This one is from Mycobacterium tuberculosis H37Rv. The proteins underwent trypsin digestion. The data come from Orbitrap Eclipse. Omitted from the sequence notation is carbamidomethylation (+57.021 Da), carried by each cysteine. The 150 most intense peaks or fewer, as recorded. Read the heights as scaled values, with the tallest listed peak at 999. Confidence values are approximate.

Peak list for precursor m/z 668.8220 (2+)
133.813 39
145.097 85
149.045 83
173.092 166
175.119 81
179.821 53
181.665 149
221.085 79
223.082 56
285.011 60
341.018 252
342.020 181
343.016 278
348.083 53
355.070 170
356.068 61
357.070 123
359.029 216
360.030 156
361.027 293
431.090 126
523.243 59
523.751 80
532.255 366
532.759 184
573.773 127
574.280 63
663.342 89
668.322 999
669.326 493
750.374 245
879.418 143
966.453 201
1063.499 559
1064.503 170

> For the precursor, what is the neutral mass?
1335.629 Da, which is the difference m/z − 1.00728 multiplied by 2.

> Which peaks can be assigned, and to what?
| m/z | ion |
|---|---|
| 145.097 | a2 |
| 173.092 | b2 |
| 175.119 | y1 |
| 532.255 | y10++ |
| 532.759 | y10++ isotope |
| 573.773 | y11-H2O++ |
| 663.342 | y6 |
| 750.374 | y7 |
| 879.418 | y8 |
| 966.453 | y9 |
| 1063.499 | y10 |
| 1064.503 | y10 isotope |

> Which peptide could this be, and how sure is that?
TATPSESGTQTTR
Match confidence: 0.99
Also possible: none close

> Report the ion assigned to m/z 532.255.
The m/z 532.255 peak is y10++, meaning the last 10 residues (PSESGTQTTR), charge 2+.

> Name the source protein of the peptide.
Putative lipoprotein LppO (lppO, P9WK71), residues 73 to 85.

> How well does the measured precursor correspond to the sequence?
By calculation the m/z is 668.8206, which means an error of +2.1 ppm.

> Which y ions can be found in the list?
y1, y6, y7, y8, y9 and y10.